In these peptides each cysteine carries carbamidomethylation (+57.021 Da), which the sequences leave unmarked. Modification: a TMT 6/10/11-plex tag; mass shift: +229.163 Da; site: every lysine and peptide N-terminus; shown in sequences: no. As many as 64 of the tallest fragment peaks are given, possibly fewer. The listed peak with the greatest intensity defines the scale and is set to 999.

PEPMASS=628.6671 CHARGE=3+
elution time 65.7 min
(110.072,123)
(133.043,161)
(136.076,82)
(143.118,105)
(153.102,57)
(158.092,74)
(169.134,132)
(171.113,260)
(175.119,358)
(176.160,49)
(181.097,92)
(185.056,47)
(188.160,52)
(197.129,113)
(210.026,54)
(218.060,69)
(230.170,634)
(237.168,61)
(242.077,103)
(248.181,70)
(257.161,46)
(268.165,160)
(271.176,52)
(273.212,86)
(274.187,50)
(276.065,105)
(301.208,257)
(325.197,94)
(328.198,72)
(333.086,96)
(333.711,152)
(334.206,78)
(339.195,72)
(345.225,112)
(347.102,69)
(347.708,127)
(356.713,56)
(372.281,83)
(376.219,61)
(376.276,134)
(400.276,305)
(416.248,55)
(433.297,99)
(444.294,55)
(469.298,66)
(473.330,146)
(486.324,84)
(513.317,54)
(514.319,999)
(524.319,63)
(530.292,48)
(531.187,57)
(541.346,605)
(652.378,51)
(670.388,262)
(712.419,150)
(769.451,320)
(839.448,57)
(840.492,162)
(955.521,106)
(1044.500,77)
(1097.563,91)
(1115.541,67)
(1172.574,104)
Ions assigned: {"175.119": "y1 +R", "274.187": "y2 +V", "345.225": "y3 +A", "444.294": "y4 +V", "541.346": "y5 +P", "271.176": "y5++", "670.388": "y6 +E", "840.492": "y8 +AV", "955.521": "y9 +D", "1172.574": "y11 +GC", "301.208": "b1 +A", "400.276": "b2 +V", "514.319": "b3 +N", "712.419": "b5 +PT", "1044.500": "b8 +GCD", "1115.541": "b9 +A", "158.092": "y1-NH3", "257.161": "y2-NH3", "328.198": "y3-NH3", "524.319": "y5-NH3", "652.378": "y6-H2O", "273.212": "a1", "372.281": "a2", "486.324": "a3", "143.118": "AV-CO internal", "169.134": "PV-CO internal", "171.113": "AV internal", "197.129": "PV internal", "218.060": "GC internal", "268.165": "PVA internal", "276.065": "CD internal", "333.086": "GCD internal", "347.102": "CDA internal", "531.187": "PTGCD internal", "133.043": "immonium C(cam)", "230.170": "intact tag"}
Candidate: AVNPTGCDAVEPVAVR
Confidence in the match: 99%
Not ruled out: nothing close
Mods: only the fixed ones
Calculated mass: 1882.9774 Da
Intensity explained: 71%

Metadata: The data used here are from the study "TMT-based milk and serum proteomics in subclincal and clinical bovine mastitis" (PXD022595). Sampled organism(s): Bos taurus. Proteins were cut into peptides with trypsin. The mass spectrometer used for acquisition was Q Exactive.